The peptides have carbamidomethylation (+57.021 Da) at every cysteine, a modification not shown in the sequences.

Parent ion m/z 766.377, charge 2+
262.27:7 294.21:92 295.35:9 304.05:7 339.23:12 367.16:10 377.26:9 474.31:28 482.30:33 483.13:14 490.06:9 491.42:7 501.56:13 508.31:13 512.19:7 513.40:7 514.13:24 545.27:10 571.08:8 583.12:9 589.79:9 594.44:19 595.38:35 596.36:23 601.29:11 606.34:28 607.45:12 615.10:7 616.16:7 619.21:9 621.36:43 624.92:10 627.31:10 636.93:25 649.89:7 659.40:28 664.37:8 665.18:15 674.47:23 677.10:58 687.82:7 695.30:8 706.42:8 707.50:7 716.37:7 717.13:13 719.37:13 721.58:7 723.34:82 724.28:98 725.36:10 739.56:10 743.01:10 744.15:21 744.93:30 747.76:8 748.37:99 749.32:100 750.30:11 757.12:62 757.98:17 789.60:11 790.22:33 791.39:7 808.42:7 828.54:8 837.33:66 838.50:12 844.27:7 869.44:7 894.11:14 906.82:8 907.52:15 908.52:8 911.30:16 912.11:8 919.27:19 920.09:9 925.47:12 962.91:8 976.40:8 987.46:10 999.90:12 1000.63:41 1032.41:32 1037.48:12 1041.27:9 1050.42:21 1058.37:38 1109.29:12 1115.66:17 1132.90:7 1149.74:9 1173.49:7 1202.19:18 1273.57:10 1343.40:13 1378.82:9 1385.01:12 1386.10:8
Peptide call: EEASDYLELDTIK(+6)
Assignment confidence: 0.99
Modified residues: a heavy SILAC label on K13
Theoretical neutral mass: 1530.7397 Da
Matched intensity: 30%
Backbone bonds with an ion: 8 of 12
Protein: Endoplasmin (Hsp90b1, P08113)
Species: Mus musculus
Precursor neutral mass: 1530.739 Da
Order taken from the database: A3-S4, T11-K13
Identified fragments: y3 (367.16), y4 (482.30), y4 M+1 (483.13), b5-18 (514.13), y5 (595.38), b6 (695.30), y6-18 (706.42), y6 (724.28), y6 M+1 (725.36), precursor-18^2 (757.12), b7-18 (790.22), b7-18 M+1 (791.39), b7 (808.42), y7 (837.33), y7 M+1 (838.50), b8-18 (919.27), b8-18 M+1 (920.09), y8 (1000.63), b9-18 (1032.41), b9 (1050.42), y9 (1115.66), y11 (1273.57)

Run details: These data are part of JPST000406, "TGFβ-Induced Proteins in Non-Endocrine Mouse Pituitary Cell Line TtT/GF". Sample origin: Mus musculus. Experimental condition: strain: TtT/GF; material: cultured cells; silac mix: vehicle (light) and SB431542 TGFβ receptor I inhibitor (heavy); fraction: fraction 2. Proteolysis: trypsin. Which instrument? LTQ Orbitrap. MS2 resolution: low (0.5 m/z tolerance).